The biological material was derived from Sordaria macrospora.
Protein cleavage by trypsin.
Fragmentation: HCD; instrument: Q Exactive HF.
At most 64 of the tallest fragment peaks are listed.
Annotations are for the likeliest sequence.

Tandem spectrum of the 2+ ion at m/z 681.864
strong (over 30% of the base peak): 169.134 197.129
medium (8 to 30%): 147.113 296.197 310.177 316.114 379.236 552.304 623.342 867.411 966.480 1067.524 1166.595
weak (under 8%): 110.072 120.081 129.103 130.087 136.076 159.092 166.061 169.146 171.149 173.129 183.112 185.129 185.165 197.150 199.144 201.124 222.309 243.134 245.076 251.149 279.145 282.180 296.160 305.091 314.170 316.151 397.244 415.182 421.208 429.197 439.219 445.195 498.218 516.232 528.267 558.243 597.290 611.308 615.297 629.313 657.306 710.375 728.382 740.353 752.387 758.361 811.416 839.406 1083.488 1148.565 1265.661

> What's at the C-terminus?
Lysine (K)

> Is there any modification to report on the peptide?
No, none to report.

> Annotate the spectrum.
129.103 -> y1-H2O, 130.087 -> y1-NH3, 136.076 -> imm(Y), 147.113 -> y1, 169.134 -> a2, 171.149 -> internal VV-CO, 173.129 -> internal VT-CO, 183.112 -> internal VT-H2O, 185.129 -> internal AL, 197.129 -> b2, 199.144 -> internal VV, 201.124 -> internal VT, 243.134 -> internal LE, 245.076 -> internal DE, 296.160 -> internal EAL-H2O, 296.197 -> b3, 310.177 -> y2, 314.170 -> internal EAL, 316.114 -> internal DEA, 316.151 -> internal TVD, 379.236 -> b4-H2O, 397.244 -> b4, 415.182 -> internal VDEA, 421.208 -> y3-H2O, 429.197 -> internal DEAL, 439.219 -> y3, 445.195 -> internal TVDE, 552.304 -> y4, 623.342 -> y5, 752.387 -> y6, 811.416 -> b8, 867.411 -> y7, 966.480 -> y8, 1067.524 -> y9, 1166.595 -> y10, 1265.661 -> y11

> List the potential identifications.
PVVTVDEALEYK, 99%